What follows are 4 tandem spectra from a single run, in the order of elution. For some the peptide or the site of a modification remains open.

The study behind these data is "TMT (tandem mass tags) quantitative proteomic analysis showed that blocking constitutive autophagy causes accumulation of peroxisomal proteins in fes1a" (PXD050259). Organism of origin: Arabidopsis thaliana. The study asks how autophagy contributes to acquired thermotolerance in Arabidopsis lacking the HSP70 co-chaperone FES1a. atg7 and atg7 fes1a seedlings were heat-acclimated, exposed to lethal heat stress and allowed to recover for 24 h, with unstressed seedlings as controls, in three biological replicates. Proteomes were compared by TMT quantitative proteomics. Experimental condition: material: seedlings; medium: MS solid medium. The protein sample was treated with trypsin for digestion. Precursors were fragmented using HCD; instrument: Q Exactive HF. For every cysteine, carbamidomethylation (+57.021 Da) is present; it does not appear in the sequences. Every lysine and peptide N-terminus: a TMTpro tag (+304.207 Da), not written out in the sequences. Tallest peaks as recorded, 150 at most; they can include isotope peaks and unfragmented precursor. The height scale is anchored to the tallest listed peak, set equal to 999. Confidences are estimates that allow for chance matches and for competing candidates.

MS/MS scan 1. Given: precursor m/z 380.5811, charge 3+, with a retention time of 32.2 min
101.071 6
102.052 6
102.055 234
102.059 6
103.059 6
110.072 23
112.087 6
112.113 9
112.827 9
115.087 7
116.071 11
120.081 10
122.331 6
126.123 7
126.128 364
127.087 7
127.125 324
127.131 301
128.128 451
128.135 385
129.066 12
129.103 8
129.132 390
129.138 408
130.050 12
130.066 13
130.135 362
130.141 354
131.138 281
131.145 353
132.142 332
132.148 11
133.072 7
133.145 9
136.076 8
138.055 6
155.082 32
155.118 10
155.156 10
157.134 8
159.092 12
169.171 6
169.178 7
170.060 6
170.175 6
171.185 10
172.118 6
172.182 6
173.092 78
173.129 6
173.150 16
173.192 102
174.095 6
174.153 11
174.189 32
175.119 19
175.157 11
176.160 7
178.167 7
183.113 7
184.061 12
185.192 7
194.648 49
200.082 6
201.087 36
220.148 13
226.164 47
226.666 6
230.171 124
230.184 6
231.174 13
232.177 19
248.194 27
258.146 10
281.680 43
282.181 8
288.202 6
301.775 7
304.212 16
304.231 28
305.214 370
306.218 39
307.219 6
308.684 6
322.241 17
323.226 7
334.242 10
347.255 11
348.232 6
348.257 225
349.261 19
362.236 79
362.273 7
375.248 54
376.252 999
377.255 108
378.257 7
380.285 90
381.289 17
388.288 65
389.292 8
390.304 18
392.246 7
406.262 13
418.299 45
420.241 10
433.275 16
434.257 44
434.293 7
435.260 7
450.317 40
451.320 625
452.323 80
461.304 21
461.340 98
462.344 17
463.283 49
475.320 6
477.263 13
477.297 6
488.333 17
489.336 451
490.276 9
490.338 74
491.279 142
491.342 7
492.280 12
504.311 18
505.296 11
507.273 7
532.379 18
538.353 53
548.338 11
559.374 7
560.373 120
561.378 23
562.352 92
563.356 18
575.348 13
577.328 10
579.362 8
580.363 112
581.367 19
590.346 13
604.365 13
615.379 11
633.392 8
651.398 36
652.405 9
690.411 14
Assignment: no confident match
Precursor neutral mass: 1138.721 Da

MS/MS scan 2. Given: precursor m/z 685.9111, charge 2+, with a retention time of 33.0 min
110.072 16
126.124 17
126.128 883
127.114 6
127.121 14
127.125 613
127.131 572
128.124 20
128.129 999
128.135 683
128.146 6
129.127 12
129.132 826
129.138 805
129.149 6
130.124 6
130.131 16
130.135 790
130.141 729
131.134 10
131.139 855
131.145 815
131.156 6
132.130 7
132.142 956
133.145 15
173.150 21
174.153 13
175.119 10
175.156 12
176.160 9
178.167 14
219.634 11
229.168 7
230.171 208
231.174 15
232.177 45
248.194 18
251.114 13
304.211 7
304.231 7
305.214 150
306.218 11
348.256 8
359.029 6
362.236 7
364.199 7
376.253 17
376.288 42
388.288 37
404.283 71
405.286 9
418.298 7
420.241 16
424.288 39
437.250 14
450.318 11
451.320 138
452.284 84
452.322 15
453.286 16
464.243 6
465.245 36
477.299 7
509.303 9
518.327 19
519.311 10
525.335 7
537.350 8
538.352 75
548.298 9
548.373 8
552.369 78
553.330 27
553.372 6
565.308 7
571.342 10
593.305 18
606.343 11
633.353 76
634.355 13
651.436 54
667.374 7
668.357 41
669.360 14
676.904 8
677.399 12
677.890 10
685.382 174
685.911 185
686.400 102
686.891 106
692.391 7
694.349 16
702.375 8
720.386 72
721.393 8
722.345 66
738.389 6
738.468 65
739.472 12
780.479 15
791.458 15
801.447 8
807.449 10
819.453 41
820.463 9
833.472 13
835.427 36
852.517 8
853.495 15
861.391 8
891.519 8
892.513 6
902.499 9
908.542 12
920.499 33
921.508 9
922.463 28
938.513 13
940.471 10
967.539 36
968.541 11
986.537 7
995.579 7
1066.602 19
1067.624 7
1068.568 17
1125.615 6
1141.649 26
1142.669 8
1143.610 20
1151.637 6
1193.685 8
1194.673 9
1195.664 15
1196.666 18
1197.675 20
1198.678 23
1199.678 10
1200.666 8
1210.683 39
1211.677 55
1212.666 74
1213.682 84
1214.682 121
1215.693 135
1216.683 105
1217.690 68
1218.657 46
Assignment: ATENLSK (prob. 0.45) / ANETISK (prob. 0.15)
Different peptides fit this precursor.
Precursor neutral mass: 1369.808 Da
Peak labels, taking the likeliest candidate: 451.320 is y1 | 538.352 is y2 | 651.436 is y3 | 995.579 is y6 | 376.253 is b1 | 477.299 is b2 | 606.343 is b3 | 720.386 is b4 | 833.472 is b5 | 920.499 is b6 | 702.375 is b4-18 | 902.499 is b6-18 | 348.256 is a1 | 692.391 is a4 | 892.513 is a6 | 676.904 is precursor-18(2+) | 677.399 is precursor-17(2+) | 685.911 is precursor(2+) | 305.214 is cleaved tag | 126.124 is reporter ion | 126.128 is reporter ion | 127.121 is reporter ion | 127.125 is reporter ion | 127.131 is reporter ion | 128.124 is reporter ion | 128.129 is reporter ion | 128.135 is reporter ion | 129.127 is reporter ion | 129.132 is reporter ion | 129.138 is reporter ion | 130.131 is reporter ion | 130.135 is reporter ion | 130.141 is reporter ion | 131.134 is reporter ion | 131.139 is reporter ion | 131.145 is reporter ion | 132.142 is reporter ion | 133.145 is reporter ion | 306.218 is cleaved tag M+1 | 452.322 is y1 M+1 | 721.393 is b4 M+1 | 921.508 is b6 M+1

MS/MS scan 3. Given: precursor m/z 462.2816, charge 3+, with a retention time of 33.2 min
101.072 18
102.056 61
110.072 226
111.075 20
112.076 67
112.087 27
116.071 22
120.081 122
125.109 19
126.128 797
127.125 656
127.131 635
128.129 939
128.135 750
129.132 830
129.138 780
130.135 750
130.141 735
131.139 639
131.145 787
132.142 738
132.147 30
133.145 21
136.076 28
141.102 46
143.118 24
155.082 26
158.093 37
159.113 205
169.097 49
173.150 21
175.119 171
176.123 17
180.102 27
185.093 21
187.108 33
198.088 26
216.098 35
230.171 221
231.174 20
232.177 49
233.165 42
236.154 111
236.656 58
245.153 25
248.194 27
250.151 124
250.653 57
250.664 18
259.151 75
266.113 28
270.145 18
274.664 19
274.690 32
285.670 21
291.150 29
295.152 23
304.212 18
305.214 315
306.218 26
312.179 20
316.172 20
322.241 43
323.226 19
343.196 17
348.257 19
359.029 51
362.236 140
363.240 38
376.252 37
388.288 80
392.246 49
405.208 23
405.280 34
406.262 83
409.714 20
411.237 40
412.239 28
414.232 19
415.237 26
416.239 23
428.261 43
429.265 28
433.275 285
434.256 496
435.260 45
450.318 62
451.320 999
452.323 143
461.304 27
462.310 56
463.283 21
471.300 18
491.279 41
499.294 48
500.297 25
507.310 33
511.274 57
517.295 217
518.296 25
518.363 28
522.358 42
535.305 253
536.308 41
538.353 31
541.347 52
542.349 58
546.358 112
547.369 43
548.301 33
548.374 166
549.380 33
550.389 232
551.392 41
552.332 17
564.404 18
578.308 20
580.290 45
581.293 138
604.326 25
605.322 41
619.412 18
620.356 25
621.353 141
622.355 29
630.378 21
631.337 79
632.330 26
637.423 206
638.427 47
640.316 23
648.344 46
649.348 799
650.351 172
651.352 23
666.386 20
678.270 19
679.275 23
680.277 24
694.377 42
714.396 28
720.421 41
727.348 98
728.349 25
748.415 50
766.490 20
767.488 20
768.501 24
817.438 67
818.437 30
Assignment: ETNVSVK (prob. 0.90)
Precursor error: +0.8 ppm; Intensity explained: 75%; Bonds covered: 6 of 6; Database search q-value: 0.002; Precursor neutral mass: 1383.823 Da
Peak labels: 451.320 is y1 | 550.389 is y2 | 637.423 is y3 | 434.256 is b1 | 535.305 is b2 | 649.348 is b3 | 748.415 is b4 | 619.412 is y3-18 | 517.295 is b2-18 | 631.337 is b3-18 | 817.438 is b5-18 | 406.262 is a1 | 507.310 is a2 | 621.353 is a3 | 720.421 is a4 | 159.113 is internal VS-28 | 169.097 is internal VS-18 | 187.108 is internal VS | 198.088 is internal TN-18 | 216.098 is internal TN | 102.056 is immonium E | 305.214 is cleaved tag | 126.128 is reporter ion | 127.125 is reporter ion | 127.131 is reporter ion | 128.129 is reporter ion | 128.135 is reporter ion | 129.132 is reporter ion | 129.138 is reporter ion | 130.135 is reporter ion | 130.141 is reporter ion | 131.139 is reporter ion | 131.145 is reporter ion | 132.142 is reporter ion | 132.147 is reporter ion | 133.145 is reporter ion | 306.218 is cleaved tag M+1 | 435.260 is b1 M+1 | 452.323 is y1 M+1 | 518.296 is b2-18 M+1 | 536.308 is b2 M+1 | 551.392 is y2 M+1 | 622.355 is a3 M+1 | 638.427 is y3 M+1 | 650.351 is b3 M+1 | 651.352 is b3 M+2 | 818.437 is b5-18 M+1

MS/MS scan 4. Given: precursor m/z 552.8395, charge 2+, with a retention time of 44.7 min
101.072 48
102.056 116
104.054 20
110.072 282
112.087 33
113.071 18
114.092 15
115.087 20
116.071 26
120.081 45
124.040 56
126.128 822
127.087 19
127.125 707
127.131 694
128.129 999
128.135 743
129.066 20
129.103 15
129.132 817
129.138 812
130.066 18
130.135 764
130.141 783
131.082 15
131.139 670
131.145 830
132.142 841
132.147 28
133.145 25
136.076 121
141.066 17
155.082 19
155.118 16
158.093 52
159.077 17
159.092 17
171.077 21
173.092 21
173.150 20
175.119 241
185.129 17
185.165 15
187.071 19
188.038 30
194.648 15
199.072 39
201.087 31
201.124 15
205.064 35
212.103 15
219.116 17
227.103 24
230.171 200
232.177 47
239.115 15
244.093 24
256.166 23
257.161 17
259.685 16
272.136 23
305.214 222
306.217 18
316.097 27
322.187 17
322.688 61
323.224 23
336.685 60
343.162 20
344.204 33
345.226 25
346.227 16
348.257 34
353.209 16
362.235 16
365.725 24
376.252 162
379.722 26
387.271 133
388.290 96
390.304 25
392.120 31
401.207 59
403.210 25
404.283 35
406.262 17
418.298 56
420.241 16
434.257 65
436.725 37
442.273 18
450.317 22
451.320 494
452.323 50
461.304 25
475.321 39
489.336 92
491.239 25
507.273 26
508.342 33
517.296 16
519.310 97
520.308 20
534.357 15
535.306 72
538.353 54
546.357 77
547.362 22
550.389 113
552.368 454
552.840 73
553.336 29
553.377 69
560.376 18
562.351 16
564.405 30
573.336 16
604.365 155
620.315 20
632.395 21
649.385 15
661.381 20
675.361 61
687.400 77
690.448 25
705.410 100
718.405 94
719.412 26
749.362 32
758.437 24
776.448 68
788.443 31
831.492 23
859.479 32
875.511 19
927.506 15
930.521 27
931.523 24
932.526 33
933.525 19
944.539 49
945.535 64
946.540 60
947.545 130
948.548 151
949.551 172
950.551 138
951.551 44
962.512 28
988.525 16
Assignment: IQGDLVR (prob. 0.40)
Precursor neutral mass: 1103.664 Da
Peak labels: 175.119 is y1 | 387.271 is y3 | 418.298 is b1 | 546.357 is b2 | 718.405 is b4 | 831.492 is b5 | 158.093 is y1-17 | 257.161 is y2-17 | 390.304 is a1 | 552.840 is precursor(2+) | 101.072 is immonium Q | 112.087 is immonium R-17 | 305.214 is cleaved tag | 126.128 is reporter ion | 127.125 is reporter ion | 127.131 is reporter ion | 128.129 is reporter ion | 128.135 is reporter ion | 129.132 is reporter ion | 129.138 is reporter ion | 130.135 is reporter ion | 130.141 is reporter ion | 131.139 is reporter ion | 131.145 is reporter ion | 132.142 is reporter ion | 132.147 is reporter ion | 133.145 is reporter ion | 306.217 is cleaved tag M+1 | 547.362 is b2 M+1 | 719.412 is b4 M+1
Likely also present: AIDTAEGM[Oxidation]VK/3 at m/z 553.65, with 451.320 is y1 | 489.336 is b2 | 550.389 is y2 | 604.365 is b3 | 705.410 is b4 | 776.448 is b5 | 962.512 is b7